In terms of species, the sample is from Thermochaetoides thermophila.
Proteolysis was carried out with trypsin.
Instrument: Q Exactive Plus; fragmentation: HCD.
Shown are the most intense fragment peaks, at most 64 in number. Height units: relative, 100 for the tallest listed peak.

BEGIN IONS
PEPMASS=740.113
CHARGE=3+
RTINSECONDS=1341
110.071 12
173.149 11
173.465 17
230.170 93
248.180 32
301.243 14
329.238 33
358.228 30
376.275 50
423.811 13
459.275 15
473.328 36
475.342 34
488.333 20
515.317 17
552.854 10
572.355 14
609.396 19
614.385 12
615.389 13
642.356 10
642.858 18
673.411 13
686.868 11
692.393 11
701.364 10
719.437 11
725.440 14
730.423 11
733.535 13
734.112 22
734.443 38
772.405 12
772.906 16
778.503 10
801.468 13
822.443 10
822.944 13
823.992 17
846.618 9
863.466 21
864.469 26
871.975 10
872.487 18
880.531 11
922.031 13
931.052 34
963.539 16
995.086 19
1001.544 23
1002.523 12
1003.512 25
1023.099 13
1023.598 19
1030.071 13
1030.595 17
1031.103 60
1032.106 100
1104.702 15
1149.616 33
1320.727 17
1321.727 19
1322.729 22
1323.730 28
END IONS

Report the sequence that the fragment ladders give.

The precursor ion at m/z 740.113 carries charge 3+, so its neutral mass is 2217.317 Da.

From the C-terminus, the y series, with water plus one proton (19.018) as its origin:
y1 376.275: +357.257 = K(+229.16)
y2 733.535: +357.260 = K(+229.16)
y3 846.618: +113.083 = L/I
y5 1104.702: +258.084 = a mass that would fit E + E
Remaining mass between the last y ion and MH+: 1113.62 = a gap of unknown composition

b series, reading in from the N-terminus, initial value a proton (1.007):
b1 358.228: +357.221 = Q with the terminal +229.16
b2 459.275: +101.047 = T
b3 572.355: +113.080 = L/I
b4 673.411: +101.056 = T
b5 801.468: +128.057 = Q
b7 1001.544: +200.076 = a gap that could be A + E

Joining the ladders at b 1001.544 and y 1104.702: 113.09 = L/I

Combined: (tmt)-QTLTQ{200.076}L{258.084}LK(tmt)K(tmt). These steps give only the mass of each gap. L is written for L/I.

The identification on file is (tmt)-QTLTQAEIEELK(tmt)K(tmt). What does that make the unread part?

- AE: calculated 200.080, observed 200.076
- EE: calculated 258.085, observed 258.084
Peptide mass: 2217.319 Da (calculated).

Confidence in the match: almost certain
Peak identities: 230.170: cleaved tag, 358.228: b1, 376.275: y1, 423.811: y3(2+), 459.275: b2, 488.333: y4(2+), 552.854: y5(2+), 572.355: b3, 609.396: y6(2+), 673.411: b4, 733.535: y2, 734.112: parent-H2O(3+), 734.443: parent-NH3(3+), 801.468: b5, 823.992: y10(2+), 846.618: y3, 880.531: y11(2+), 922.031: b12(2+), 931.052: y12(2+), 1001.544: b7, 1104.702: y5